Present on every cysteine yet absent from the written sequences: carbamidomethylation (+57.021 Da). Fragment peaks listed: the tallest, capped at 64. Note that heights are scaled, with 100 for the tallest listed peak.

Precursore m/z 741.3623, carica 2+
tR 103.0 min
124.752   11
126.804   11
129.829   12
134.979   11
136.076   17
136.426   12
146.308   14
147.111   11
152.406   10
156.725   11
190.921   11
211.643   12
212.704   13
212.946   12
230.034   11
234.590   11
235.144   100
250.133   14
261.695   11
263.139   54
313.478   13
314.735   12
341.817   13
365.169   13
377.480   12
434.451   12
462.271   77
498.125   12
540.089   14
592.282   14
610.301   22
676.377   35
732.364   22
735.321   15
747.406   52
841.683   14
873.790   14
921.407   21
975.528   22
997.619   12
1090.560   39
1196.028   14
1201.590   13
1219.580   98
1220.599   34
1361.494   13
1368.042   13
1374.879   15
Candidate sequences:
1) YVEDK[Succinyl]ADVPAFK (90%)
Mods: succinylation on K5
Matched intensity: 56%
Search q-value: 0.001
Organism: Saccharomyces cerevisiae
Observed mass: 1480.710 Da
Termini: one end was not made by the enzyme
Order not fixed by the main ion series: Y1-V2, D7-V8, P9-F11
Fragment annotation: 136.08 -> Imm-Y; 147.11 -> y1+; 235.14 -> a2+; 263.14 -> b2+; 462.27 -> y4+; 610.30 -> y10++; 676.38 -> y6+; 732.36 -> parent-H2O++; 735.32 -> b5+; 747.41 -> y7+; 975.53 -> y8+; 1090.56 -> y9+; 1201.59 -> y10-H2O+; 1219.58 -> y10+

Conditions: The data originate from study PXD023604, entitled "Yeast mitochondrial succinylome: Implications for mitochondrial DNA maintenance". The sample was taken from Saccharomyces cerevisiae. The study maps lysine succinylation of proteins in purified mitochondria of Saccharomyces cerevisiae. Mitoplasts from wild type and an LSC1 deletion strain (succinyl-CoA ligase subunit) were analysed in biological triplicates, with anti-succinyllysine enrichment and a protein background aliquot. Proteins were cut into peptides with trypsin. These are HCD spectra acquired on LTQ Orbitrap Elite.